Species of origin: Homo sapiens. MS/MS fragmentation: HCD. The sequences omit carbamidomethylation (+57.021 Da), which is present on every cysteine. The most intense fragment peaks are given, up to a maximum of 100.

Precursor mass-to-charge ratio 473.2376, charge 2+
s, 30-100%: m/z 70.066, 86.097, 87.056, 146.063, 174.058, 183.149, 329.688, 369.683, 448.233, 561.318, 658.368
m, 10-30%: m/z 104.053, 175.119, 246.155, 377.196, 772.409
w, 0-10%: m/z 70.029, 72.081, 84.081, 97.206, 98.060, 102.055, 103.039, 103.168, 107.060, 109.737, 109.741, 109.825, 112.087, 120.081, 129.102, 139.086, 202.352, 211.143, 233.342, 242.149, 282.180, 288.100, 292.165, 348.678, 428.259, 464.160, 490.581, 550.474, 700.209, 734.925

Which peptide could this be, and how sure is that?
(+42.01)-MNPIAMAR
Assignment confidence: 99%

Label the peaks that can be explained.
Imm-P	70.07
Imm-L/I	86.10
Imm-N	87.06
Imm-M	104.05
Imm-R-17	112.09
a1	146.06
b1	174.06
y1	175.12
internal PI-28	183.15
internal PI	211.14
y2	246.16
internal PIA	282.18
b2	288.10
y6(2+)	329.69
y3	377.20
y4	448.23
y5	561.32
y6	658.37
y7	772.41

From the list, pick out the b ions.
b1 and b2.

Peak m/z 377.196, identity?
At m/z 377.196: y3, corresponding to the last 3 residues (MAR), charge 1+.